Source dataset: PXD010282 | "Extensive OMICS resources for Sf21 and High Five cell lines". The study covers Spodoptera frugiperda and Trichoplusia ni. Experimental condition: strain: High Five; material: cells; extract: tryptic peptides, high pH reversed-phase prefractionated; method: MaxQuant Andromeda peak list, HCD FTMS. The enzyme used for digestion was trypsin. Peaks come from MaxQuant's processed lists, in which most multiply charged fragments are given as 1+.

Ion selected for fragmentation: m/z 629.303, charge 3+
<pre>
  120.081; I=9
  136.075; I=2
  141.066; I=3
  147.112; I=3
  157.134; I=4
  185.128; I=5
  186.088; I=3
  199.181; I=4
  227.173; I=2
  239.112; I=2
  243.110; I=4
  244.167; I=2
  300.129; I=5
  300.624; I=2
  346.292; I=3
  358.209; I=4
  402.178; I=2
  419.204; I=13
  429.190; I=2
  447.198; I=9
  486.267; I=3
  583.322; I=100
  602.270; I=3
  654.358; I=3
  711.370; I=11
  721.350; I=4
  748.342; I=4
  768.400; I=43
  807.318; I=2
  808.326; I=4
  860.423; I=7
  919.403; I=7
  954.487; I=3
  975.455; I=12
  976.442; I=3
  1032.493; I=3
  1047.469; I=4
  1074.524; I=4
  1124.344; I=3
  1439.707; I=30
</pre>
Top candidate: GGAGGFPGFGGAGGAGGAPGAGGPK
Estimated probability: 0.99
Mods: none
Formula: C82H120N26O26
Theoretical neutral mass: 1884.8867 Da
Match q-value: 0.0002
Protein: STI1 domain-containing protein (LOC113497270, A0A7E5VWR0)
Residues: 363-387
Measured neutral mass: 1884.887 Da
Order not shown by the fragments: G1-A3, P7-F9, G10-G14, G20-A21
Fragment assignments:
m/z 120.081: Imm-F
m/z 147.112: y1+
m/z 186.088: b3+
m/z 243.110: b4+
m/z 244.167: y2+
m/z 300.129: b5+
m/z 358.209: y4+
m/z 419.204: a6+
m/z 429.190: b6-H2O+
m/z 447.198: b6+
m/z 486.267: y6+
m/z 583.322: y7+
m/z 654.358: y8+
m/z 748.342: b9+
m/z 768.400: y10+
m/z 1047.469: b14+
m/z 1439.707: y19+